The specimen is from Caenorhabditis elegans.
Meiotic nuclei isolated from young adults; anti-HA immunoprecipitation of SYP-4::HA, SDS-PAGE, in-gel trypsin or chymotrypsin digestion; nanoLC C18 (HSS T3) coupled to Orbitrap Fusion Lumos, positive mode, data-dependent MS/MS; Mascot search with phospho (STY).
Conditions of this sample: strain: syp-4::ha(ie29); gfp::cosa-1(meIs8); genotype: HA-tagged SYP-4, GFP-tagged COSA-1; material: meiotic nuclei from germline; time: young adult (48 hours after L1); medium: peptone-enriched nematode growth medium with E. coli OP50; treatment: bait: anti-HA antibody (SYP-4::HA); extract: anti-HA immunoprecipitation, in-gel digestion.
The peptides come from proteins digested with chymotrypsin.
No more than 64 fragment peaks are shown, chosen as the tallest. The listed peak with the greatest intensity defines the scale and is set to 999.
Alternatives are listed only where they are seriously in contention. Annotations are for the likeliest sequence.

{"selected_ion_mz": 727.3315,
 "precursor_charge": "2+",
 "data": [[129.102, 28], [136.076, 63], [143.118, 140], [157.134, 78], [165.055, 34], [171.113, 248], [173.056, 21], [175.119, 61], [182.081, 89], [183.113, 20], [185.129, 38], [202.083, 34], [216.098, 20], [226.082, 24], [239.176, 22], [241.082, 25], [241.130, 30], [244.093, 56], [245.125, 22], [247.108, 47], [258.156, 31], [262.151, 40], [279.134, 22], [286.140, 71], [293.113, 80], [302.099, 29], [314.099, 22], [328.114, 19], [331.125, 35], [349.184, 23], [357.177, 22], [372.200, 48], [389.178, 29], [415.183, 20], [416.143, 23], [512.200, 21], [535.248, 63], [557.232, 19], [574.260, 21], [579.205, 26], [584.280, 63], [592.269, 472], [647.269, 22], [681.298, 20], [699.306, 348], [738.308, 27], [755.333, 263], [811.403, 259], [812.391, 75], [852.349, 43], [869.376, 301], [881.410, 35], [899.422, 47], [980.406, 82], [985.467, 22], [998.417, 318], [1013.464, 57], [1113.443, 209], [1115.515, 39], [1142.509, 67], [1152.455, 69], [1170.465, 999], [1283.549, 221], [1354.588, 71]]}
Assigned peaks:
1170.465,y11
592.269,y6
998.417,y9
869.376,y8
755.333,y7
171.113,b2
1283.549,y12
1113.443,y10
143.118,a2
980.406,y9-H2O
157.134,AI-CO internal
286.140,IGD internal
1354.588,y13
1152.455,y11-H2O
535.248,y5
136.076,imm. Y
175.119,y1
244.093,EN internal
852.349,y8-NH3
262.151,y2
185.129,AI internal
331.125,GEGS internal
302.099,GDE internal
389.178,y4-NH3
738.308,y7-NH3
226.082,EN-H2O internal
349.184,y3
416.143,GDEN internal
357.177,AIGD internal
245.125,y2-NH3
173.056,GD internal
574.260,y6-H2O
415.183,IGDE internal
216.098,EN-CO internal
557.232,y10^2
Peptide candidates:
1) VAIGDENYGEGSSR - 99%
Modified residues: none
Elemental formula: C59H92N18O25
Calculated mass: 1452.6481 Da
Mass error: +0.2 ppm
Backbone bonds with an ion: 12 of 13
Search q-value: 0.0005
Source protein: Probable aconitate hydratase, mitochondrial (aco-2, P34455)
Residues: 652-665
Residues whose order the peaks leave open: E10-G11